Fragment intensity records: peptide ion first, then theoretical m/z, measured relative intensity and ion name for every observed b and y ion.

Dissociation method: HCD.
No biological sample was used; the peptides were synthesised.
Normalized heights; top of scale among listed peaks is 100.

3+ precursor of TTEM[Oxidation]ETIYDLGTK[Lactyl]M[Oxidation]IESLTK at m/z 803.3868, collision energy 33
147.113	67	y1
203.103	28	b2
248.160	73	y2
332.145	15	b3
361.245	25	y3
448.277	91	y4
479.181	20	b4
519.281	31	y8²⁺
569.805	21	y9²⁺
577.319	84	y5
608.223	19	b5
690.403	83	y6
709.271	22	b6
822.355	44	b7
837.439	100	y7
1037.555	49	y8
1100.445	30	b9
1138.602	33	y9
1195.624	66	y10

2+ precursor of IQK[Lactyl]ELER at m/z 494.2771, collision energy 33
175.119	24	y1
242.150	14	b2
304.162	10	y2
373.706	4	y5²⁺
407.221	1	b6²⁺
417.246	17	y3
437.735	6	y6²⁺
442.266	4	b3
546.288	33	y4
571.309	1	b4
746.404	100	y5
813.435	1	b6
874.463	19	y6

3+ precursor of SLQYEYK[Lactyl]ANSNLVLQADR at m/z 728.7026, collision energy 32
175.119	100	y1
181.095	2	y3²⁺
201.123	38	b2
245.124	9	y4²⁺
290.146	11	y2
301.666	2	y5²⁺
329.182	42	b3
351.201	1	y6²⁺
361.183	13	y3
489.242	31	y4
492.245	4	b4
508.280	1	y9²⁺
528.256	15	b8²⁺
565.302	12	y10²⁺
600.820	3	y11²⁺
602.326	91	y5
621.288	18	b5
701.394	52	y6
742.357	9	b12²⁺
784.351	16	b6
814.478	26	y7
928.463	4	y15²⁺
928.521	15	y8
984.467	8	b7
992.492	4	y16²⁺
1015.553	15	y9
1055.504	10	b8
1129.596	14	y10
1200.633	4	y11
1483.706	3	b12

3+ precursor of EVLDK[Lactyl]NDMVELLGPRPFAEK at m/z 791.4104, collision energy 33
147.113	16	y1
229.118	72	b2
276.155	6	y2
329.176	2	b5²⁺
342.202	7	b3
347.193	7	y3
451.248	8	y8²⁺
457.229	2	b4
507.790	3	y9²⁺
564.332	9	y10²⁺
591.314	9	y5
628.854	13	y11²⁺
678.388	16	y12²⁺
743.908	20	y13²⁺
801.421	26	y14²⁺
844.468	28	y7
858.443	40	y15²⁺
901.489	100	y8
958.501	20	y16²⁺
1014.573	45	y9
1016.014	35	y17²⁺
1017.456	4	b8
1072.556	17	y18²⁺
1127.657	27	y10
1256.700	52	y11
1355.768	24	y12
1486.809	10	y13
1601.836	7	y14
1715.879	6	y15

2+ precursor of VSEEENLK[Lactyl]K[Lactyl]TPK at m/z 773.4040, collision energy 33
147.113	26	y1
187.108	30	b2
244.166	100	y2
316.150	10	b3
345.213	80	y3
445.193	7	b4
545.329	59	y4
745.445	85	y5
801.362	10	b7
858.529	39	y6
972.572	67	y7
1001.479	5	b8
1101.615	61	y8
1230.658	46	y9
1359.700	20	y10
1446.732	24	y11

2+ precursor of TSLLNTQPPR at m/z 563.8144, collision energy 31
175.119	100	y1
189.087	16	b2
272.172	25	y2
302.171	19	b3
369.224	40	y3
413.233	2	y7²⁺
497.283	15	y4
513.291	1	y9²⁺
598.331	13	y5
630.346	1	b6
712.374	57	y6
758.404	2	b7
825.458	25	y7
938.542	14	y8

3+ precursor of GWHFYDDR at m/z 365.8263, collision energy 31
145.577	1	y2²⁺
175.119	57	y1
203.090	2	y3²⁺
244.108	6	b2
264.621	1	b4²⁺
284.622	3	y4²⁺
290.146	100	y2
346.153	10	b5²⁺
381.167	19	b3
405.173	90	y3
426.685	66	y6²⁺
519.725	7	y7²⁺
528.235	5	b4
568.236	29	y4
691.299	3	b5
715.305	37	y5
852.363	6	y6

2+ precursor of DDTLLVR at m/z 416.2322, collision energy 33
175.119	100	y1
231.061	18	b2
274.187	22	y2
332.109	8	b3
387.271	57	y3
500.355	41	y4
601.403	37	y5
716.430	3	y6

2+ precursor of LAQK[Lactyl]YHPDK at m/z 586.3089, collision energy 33
147.113	32	y1
185.128	25	b2
262.140	15	y2
313.187	7	b3
359.193	100	y3
494.248	12	y7²⁺
496.251	26	y4
513.303	12	b4
529.767	29	y8²⁺
659.315	35	y5
813.425	13	b6
859.431	52	y6
987.489	41	y7
1025.505	8	b8
1058.526	34	y8

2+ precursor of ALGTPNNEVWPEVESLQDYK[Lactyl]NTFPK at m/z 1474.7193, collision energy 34
147.113	16	y1
185.128	18	b2
244.166	64	y2
343.198	17	b4
492.282	10	y4
606.325	41	y5
797.379	16	b8
806.441	33	y6
896.447	18	b9
969.504	52	y7
1082.526	13	b10
1084.531	39	y8
1212.589	36	y9
1325.674	16	y10
1412.706	38	y11
1541.748	27	y12
1640.817	11	y13
1866.912	100	y15

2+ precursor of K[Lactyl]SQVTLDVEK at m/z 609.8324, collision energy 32
147.113	100	y1
276.155	37	y2
288.155	58	b2
302.171	2	y5²⁺
402.229	6	y7²⁺
416.214	56	b3
472.258	23	b8²⁺
490.251	54	y4
515.282	10	b4
603.335	4	y5
704.383	68	y6
803.451	38	y7
844.441	17	b7
931.509	38	y8
943.509	17	b8
1018.542	76	y9
1072.552	3	b9